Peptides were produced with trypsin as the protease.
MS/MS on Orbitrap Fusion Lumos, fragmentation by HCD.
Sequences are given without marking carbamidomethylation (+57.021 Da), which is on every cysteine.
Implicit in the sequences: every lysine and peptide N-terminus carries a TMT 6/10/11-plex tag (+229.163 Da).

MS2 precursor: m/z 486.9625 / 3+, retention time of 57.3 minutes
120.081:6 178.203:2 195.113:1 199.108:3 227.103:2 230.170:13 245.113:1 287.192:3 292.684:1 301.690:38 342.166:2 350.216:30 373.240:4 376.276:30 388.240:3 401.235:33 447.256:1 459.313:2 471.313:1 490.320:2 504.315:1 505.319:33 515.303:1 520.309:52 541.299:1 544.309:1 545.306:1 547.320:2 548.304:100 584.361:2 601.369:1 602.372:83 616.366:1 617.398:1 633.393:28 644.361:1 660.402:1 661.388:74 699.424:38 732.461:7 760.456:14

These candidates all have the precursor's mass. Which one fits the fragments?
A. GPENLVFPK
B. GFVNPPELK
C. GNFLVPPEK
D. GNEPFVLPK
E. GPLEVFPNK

C. Series b and y, matched ions: 2 for A, 2 for B, 11 for C, 3 for D and 3 for E.

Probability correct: 0.99
Annotated peaks:
ion	m/z
imm. F	120.081
int(PP)	195.113
int(PE-CO)	199.108
int(PE)	227.103
intact tag	230.170
b1	287.192
y3-H2O²⁺	292.684
y3²⁺	301.690
y4²⁺	350.216
a2	373.240
y1	376.276
b2	401.235
y2	505.319
a3	520.309
b3	548.304
y3-H2O	584.361
y3	602.372
a4	633.393
b4-NH3	644.361
b4	661.388
y4	699.424
a5	732.461
b5	760.456